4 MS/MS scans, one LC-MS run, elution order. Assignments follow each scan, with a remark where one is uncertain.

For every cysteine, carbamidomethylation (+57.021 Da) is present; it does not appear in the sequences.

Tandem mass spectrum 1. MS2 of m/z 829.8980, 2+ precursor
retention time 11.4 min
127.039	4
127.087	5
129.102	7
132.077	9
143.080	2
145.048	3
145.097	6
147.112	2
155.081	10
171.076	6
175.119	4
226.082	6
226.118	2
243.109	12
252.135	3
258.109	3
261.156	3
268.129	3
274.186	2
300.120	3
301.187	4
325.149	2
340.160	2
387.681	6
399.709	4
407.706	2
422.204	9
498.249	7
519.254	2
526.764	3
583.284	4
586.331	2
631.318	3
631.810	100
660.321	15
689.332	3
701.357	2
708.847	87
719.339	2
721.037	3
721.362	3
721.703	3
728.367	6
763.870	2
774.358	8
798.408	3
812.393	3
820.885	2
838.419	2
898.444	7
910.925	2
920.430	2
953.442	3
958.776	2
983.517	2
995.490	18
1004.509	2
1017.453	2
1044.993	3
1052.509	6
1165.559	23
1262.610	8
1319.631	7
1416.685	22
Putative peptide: NQPGPP[Oxidation]GPP[Oxidation]GPP[Oxidation]GSAGAR
Match probability: 75%
Fragment annotation: [(175.119, "y(1)"), (631.318, "y(7)"), (728.367, "y(8)"), (898.444, "y(10)"), (995.490, "y(11)"), (498.249, "y(11)++"), (1052.509, "y(12)"), (526.764, "y(12)++"), (1165.559, "y(13)"), (583.284, "y(13)++"), (1262.610, "y(14)"), (631.810, "y(14)++"), (1319.631, "y(15)"), (660.321, "y(15)++"), (1416.685, "y(16)"), (708.847, "y(16)++"), (243.109, "b(2)"), (340.160, "b(3)"), (763.870, "y(17)-H2O++"), (226.082, "b(2)-NH3"), (820.885, "parent-H2O++"), (127.087, "int(PG-CO)"), (143.080, "int(P[Oxidation]G-CO)"), (155.081, "int(PG)"), (171.076, "int(P[Oxidation]G)"), (226.118, "int(QP)"), (252.135, "int(PGP)"), (258.109, "int(P[Oxidation]GS)"), (268.129, "int(GPP[Oxidation])"), (325.149, "int(GPP[Oxidation]G)"), (422.204, "int(PGPP[Oxidation]G)"), (519.254, "int(PGPP[Oxidation]GP)")]

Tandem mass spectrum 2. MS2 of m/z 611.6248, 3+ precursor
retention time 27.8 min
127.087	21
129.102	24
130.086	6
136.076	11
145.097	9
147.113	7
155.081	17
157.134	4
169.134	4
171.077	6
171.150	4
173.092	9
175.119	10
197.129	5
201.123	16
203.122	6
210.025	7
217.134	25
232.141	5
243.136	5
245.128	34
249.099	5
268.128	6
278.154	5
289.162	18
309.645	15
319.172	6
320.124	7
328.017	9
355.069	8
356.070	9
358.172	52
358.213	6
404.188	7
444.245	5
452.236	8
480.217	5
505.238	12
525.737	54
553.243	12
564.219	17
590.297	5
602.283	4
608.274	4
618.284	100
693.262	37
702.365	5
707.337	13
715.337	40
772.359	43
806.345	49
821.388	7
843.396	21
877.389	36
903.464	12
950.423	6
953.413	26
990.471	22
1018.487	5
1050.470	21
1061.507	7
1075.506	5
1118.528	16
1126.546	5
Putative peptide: GPP[Oxidation]GPMGPP[Oxidation]GLAGPP[Oxidation]GESGR
Match probability: 65%
Fragment annotation: [(175.119, "y(1)"), (232.141, "y(2)"), (319.172, "y(3)"), (505.238, "y(5)"), (618.284, "y(6)"), (309.645, "y(6)++"), (715.337, "y(7)"), (358.172, "y(7)++"), (772.359, "y(8)"), (843.396, "y(9)"), (1126.546, "y(12)"), (155.081, "b(2)"), (268.128, "b(3)"), (553.243, "b(6)"), (877.389, "b(10)"), (990.471, "b(11)"), (1061.507, "b(12)"), (1118.528, "b(13)"), (404.188, "b(5)-H2O"), (127.087, "a(2)"), (171.077, "int(P[Oxidation]G)")]

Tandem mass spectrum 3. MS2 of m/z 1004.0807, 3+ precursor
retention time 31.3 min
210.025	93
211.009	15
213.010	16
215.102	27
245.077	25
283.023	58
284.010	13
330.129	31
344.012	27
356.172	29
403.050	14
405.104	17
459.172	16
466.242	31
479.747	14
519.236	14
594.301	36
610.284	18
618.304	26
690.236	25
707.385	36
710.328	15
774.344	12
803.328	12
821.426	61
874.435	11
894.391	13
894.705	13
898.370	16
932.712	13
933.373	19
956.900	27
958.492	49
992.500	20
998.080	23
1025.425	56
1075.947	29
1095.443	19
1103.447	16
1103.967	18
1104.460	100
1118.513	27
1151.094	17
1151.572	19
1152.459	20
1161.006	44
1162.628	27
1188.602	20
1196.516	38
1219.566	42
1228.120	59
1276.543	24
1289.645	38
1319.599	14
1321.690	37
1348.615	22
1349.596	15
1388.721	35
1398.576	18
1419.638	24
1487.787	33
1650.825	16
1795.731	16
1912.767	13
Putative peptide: DVDECALGTHN[Deamidated]CSEAETCHNIQGSFR as its M+2 isotope
Match probability: 90%
Fragment annotation: [(466.242, "y(4)"), (594.301, "y(5)"), (707.385, "y(6)"), (821.426, "y(7)"), (958.492, "y(8)"), (479.747, "y(8)++"), (1118.513, "y(9)"), (1219.566, "y(10)"), (610.284, "y(10)++"), (1348.615, "y(11)"), (1419.638, "y(12)"), (710.328, "y(12)++"), (1795.731, "y(15)"), (898.370, "y(15)++"), (1103.447, "y(19)++"), (215.102, "b(2)"), (330.129, "b(3)"), (459.172, "b(4)"), (690.236, "b(6)"), (803.328, "b(7)"), (405.104, "int(DEC)")]

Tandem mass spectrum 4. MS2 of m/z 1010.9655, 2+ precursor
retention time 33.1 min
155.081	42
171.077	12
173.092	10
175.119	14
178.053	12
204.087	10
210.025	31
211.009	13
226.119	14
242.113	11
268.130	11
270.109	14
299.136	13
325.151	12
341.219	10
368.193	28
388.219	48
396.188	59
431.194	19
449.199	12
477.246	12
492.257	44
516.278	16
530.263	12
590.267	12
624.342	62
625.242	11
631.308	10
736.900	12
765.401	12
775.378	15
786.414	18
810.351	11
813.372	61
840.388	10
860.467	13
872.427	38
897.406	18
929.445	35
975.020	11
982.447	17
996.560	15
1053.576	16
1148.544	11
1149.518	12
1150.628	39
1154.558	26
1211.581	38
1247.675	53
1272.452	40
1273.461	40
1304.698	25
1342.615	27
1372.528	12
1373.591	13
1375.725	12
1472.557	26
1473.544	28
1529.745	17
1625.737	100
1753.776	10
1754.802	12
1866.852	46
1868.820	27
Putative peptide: GPP[Oxidation]GAPGEMGPQGPPGEP[Oxidation]GFR
Match probability: 70%
Fragment annotation: [(175.119, "y(1)"), (492.257, "y(4)"), (775.378, "y(7)"), (872.427, "y(8)"), (929.445, "y(9)"), (1154.558, "y(11)"), (1211.581, "y(12)"), (1342.615, "y(13)"), (1625.737, "y(16)"), (813.372, "y(16)++"), (1866.852, "y(19)"), (982.447, "y(20)++"), (155.081, "b(2)"), (268.130, "b(3)"), (325.151, "b(4)"), (396.188, "b(5)"), (810.351, "b(9)"), (368.193, "a(5)"), (171.077, "int(P[Oxidation]G)"), (226.119, "int(PQ)"), (242.113, "int(P[Oxidation]GA)"), (477.246, "int(PQGPP)")]

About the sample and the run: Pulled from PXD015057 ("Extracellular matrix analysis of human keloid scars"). Species: Homo sapiens. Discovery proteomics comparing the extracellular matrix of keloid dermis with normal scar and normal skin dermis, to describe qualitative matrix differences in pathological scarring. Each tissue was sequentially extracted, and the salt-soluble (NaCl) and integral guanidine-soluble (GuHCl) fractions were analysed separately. Sample details: material: dermis (de-epithelialized skin); extract: 0.5 M sodium chloride (loosely bound ECM fraction). Digested with trypsin. Acquisition instrument: Q Exactive.